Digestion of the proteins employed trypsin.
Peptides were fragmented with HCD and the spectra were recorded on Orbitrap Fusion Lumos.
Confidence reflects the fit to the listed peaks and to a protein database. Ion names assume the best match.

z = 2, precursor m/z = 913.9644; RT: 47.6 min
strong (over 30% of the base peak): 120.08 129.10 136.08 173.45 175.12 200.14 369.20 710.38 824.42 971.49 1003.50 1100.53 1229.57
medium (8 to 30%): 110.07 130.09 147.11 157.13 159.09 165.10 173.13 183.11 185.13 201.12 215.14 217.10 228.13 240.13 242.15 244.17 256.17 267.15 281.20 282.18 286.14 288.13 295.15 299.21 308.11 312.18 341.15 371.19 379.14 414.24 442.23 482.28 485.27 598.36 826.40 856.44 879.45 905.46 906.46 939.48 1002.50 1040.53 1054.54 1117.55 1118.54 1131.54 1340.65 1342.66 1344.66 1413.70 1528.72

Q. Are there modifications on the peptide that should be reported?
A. No, none to report.

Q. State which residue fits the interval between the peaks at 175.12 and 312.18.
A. A residue mass of 137.06, that of histidine (H), matches the observed gap of 137.06.

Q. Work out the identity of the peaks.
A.
175.12 → y1
312.18 → y2
369.20 → y3
482.28 → y4
710.38 → y6
824.42 → y7
971.49 → y8
1100.53 → y9
1229.57 → y10
1342.66 → y11
1413.70 → y12
1528.72 → y13
200.14 → b2
299.21 → b3
414.24 → b4
485.27 → b5
598.36 → b6
856.44 → b8
1003.50 → b9
1117.55 → b10
183.11 → b2-NH3
281.20 → b3-H2O
282.18 → b3-NH3
905.46 → precursor-NH3++
157.13 → internal AL-CO
185.13 → internal AL
286.14 → internal VDA
110.07 → H immonium
120.08 → F immonium

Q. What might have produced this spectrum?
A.
1. AKVDALEEFNPMLGHR: 99%